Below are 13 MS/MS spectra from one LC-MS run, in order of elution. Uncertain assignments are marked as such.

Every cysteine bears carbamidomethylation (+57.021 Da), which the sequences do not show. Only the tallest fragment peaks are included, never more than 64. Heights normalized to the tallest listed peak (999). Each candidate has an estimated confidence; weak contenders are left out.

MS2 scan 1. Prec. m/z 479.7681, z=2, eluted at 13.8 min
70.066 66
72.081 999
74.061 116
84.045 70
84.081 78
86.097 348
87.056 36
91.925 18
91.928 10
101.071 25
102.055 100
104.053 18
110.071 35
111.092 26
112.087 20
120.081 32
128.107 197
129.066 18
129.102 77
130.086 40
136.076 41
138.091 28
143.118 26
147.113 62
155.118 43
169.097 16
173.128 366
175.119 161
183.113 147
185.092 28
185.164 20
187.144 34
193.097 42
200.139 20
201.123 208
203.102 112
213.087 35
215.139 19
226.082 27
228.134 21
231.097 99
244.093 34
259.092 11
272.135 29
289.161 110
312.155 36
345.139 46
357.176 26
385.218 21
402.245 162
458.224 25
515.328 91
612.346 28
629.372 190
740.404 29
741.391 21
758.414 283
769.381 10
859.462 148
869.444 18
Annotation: 175.119 y1, 289.161 y2, 402.245 y3, 515.328 y4, 629.372 y5, 758.414 y6, 201.123 b2, 272.135 y2-17, 385.218 y3-17, 612.346 y5-17, 740.404 y6-18, 741.391 y6-17, 183.113 b2-18, 312.155 b3-18, 173.128 a2, 200.139 internal-NI-28, 226.082 internal-EN-18, 228.134 internal-NI, 244.093 internal-EN, 357.176 internal-ENI, 84.045 imm. E-18, 86.097 imm. L/I, 87.056 imm. N, 102.055 imm. E, 112.087 imm. R-17
Best hit: LSENILNR
Confidence: very strong, 99%
Could also be: -
Modified residues: none; Intensity explained: 50%

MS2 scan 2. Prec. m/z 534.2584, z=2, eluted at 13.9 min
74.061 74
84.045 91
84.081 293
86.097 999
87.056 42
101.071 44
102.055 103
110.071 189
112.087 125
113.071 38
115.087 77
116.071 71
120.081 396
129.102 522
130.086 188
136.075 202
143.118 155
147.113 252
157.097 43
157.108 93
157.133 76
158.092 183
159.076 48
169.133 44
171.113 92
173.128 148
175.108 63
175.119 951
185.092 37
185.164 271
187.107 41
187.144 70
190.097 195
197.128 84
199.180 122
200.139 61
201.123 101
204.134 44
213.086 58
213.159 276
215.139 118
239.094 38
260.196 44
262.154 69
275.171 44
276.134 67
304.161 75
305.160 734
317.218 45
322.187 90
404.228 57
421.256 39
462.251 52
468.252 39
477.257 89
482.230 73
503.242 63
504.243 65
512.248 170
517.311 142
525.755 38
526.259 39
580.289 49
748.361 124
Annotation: none made
Best hit: unidentified

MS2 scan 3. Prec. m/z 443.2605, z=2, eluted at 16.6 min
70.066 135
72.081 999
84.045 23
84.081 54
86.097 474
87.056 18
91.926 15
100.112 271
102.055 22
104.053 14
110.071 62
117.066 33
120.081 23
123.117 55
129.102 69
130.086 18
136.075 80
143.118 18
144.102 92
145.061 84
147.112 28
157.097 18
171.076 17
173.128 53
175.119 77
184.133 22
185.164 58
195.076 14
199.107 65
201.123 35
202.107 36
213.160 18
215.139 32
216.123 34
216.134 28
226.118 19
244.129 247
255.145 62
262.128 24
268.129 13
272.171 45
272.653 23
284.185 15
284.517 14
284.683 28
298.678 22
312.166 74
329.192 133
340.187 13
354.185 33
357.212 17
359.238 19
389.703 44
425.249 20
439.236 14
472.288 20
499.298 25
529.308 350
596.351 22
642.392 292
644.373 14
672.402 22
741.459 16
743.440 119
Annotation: none made
Best hit: unassigned

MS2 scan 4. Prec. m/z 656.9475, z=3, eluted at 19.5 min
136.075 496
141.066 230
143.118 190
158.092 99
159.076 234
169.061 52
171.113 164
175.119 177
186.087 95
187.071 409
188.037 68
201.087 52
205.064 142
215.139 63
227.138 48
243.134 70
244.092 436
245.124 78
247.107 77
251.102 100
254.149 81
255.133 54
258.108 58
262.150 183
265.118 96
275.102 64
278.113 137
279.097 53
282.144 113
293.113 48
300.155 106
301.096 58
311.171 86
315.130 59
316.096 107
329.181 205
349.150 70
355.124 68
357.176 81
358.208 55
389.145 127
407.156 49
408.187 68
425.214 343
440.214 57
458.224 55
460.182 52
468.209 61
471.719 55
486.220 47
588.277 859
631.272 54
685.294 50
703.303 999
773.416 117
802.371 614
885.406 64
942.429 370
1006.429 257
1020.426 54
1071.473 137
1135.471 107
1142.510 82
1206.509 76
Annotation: none made
Best hit: no peptide assigned

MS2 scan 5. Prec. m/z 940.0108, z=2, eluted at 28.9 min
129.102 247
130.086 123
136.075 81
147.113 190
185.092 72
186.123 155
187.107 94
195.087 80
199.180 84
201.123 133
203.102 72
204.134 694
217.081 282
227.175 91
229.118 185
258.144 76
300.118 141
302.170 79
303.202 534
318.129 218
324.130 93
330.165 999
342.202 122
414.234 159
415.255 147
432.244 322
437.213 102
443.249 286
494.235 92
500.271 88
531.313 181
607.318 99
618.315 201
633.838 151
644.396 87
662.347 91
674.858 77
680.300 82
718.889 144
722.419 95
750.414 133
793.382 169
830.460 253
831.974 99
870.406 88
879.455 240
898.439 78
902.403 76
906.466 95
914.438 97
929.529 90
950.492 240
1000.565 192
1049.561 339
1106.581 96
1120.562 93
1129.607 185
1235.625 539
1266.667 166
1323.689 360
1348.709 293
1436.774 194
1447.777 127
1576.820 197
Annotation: none made
Best hit: unknown

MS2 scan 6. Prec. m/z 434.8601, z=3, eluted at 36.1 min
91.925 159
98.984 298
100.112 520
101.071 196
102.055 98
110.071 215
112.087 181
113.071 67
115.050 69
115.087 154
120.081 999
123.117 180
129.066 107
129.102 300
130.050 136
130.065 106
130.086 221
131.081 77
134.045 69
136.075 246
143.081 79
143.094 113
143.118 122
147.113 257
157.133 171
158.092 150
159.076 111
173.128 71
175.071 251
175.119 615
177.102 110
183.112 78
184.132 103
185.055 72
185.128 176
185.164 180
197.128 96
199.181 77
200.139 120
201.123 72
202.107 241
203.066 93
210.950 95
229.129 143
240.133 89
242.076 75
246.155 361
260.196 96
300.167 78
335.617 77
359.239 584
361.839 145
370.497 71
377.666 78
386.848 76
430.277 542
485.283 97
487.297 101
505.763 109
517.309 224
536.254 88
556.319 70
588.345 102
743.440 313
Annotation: none made
Best hit: unknown

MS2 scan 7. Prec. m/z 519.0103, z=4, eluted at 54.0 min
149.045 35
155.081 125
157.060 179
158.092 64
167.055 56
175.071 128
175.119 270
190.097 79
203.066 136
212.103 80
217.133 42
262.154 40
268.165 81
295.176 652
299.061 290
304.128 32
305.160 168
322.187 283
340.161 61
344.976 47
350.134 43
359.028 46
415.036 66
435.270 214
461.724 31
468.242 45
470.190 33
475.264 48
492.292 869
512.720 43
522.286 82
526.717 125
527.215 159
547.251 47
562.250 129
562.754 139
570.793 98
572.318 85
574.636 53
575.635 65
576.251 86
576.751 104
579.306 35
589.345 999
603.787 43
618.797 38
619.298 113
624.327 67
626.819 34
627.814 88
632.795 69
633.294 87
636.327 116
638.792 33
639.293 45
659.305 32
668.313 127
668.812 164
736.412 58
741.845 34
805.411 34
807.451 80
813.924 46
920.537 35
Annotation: none made
Best hit: none found

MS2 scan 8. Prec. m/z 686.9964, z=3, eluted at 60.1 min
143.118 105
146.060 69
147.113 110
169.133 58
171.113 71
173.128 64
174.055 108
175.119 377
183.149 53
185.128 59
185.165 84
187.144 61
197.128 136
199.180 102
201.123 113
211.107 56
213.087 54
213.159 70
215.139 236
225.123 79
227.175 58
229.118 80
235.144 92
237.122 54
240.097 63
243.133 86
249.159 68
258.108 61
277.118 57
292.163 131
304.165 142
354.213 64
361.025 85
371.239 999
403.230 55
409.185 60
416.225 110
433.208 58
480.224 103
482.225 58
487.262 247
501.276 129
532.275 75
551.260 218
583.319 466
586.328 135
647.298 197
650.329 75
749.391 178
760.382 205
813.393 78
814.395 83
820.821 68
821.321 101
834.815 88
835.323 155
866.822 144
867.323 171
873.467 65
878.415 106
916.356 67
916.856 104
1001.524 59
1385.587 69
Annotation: none made
Best hit: no reliable match

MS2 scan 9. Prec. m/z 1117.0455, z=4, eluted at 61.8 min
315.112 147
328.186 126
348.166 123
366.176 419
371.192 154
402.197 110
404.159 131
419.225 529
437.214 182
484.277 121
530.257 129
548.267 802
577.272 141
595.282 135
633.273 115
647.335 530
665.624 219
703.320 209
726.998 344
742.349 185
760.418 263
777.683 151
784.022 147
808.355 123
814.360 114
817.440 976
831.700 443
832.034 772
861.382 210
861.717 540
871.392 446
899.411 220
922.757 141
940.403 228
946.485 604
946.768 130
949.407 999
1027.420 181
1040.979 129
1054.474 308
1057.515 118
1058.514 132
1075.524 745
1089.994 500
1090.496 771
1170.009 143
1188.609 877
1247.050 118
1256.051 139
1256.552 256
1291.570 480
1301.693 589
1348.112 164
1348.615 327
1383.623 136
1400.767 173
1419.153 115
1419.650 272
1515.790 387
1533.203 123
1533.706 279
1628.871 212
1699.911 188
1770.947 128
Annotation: none made
Best hit: no peptide assigned

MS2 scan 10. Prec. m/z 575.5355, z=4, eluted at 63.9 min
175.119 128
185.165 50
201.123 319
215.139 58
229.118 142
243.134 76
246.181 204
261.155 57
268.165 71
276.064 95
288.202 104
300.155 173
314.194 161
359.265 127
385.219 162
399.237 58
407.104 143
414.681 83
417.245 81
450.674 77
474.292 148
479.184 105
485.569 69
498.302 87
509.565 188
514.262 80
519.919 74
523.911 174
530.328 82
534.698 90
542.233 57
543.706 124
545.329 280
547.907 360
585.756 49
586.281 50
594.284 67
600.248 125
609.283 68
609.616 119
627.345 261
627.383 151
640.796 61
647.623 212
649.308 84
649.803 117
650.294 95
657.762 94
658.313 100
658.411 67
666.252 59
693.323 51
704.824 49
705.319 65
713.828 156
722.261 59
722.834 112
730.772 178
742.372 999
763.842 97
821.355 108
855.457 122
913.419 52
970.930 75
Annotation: none made
Best hit: unidentified

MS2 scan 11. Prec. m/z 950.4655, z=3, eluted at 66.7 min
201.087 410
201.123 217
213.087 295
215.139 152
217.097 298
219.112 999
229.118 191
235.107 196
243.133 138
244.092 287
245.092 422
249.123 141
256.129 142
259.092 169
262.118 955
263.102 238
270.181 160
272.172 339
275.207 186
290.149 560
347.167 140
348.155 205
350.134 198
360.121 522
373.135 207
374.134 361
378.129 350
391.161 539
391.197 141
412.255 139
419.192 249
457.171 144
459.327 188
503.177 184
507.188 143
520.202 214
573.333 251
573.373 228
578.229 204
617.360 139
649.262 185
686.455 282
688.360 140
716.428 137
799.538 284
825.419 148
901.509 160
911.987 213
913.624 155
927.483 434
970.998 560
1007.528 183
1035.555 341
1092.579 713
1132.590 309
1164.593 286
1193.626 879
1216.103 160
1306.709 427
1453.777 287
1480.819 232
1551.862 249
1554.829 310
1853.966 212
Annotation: none made
Best hit: no confident match

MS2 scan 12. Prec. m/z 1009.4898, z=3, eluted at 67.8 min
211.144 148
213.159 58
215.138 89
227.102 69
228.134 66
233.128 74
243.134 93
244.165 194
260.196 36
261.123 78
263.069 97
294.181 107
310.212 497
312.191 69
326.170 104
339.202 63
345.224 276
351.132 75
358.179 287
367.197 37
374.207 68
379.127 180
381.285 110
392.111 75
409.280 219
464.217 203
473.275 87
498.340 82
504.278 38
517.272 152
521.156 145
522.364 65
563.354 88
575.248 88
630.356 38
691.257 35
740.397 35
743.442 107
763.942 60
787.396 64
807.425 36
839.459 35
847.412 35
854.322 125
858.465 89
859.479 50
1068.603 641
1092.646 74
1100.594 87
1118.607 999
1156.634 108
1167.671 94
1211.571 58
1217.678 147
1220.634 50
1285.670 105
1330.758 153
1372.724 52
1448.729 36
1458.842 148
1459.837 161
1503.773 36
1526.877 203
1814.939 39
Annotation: none made
Best hit: unknown

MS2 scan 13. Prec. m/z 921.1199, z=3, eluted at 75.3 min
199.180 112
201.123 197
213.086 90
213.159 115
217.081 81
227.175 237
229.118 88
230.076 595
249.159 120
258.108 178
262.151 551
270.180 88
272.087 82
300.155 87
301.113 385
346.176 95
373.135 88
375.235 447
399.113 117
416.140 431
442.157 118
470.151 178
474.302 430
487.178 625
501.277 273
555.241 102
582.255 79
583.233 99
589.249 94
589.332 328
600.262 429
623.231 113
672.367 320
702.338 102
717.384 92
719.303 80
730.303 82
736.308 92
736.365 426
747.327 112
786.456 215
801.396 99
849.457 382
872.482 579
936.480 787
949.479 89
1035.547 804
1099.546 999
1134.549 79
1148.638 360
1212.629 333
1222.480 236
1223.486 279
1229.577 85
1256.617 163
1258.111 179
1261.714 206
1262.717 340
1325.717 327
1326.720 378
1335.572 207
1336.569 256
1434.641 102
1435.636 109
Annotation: none made
Best hit: none found
Seems to contain ions of: NDADAIFGESSDLVLLYSLM[Oxidation]DVLSR (3+), giving 230.076 b2, 262.151 y2, 301.113 b3, 375.235 y3, 416.140 b4, 474.302 y4, 487.178 b5, 589.332 y5, 600.262 b6, 736.365 y6, 747.327 b7, 936.480 y8, 1099.546 y9, 1212.629 y10, 1222.480 b12, 1325.717 y11, 1335.572 b13, 1434.641 b14

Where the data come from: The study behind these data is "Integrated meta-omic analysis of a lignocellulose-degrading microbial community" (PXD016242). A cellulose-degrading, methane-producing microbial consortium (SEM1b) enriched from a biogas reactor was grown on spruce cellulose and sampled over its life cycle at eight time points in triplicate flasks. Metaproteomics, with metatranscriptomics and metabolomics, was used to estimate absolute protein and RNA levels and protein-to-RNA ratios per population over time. Sample conditions: organism: SEM1b microbial consortium (Ruminiclostridium thermocellum, Coprothermobacter proteolyticus, Methanothermobacter thermautotrophicus and others); material: cells from culture; medium: spruce cellulose medium; time: 18 h. Cleaved with trypsin. The fragmentation method was HCD, and the measurements were made on Q Exactive.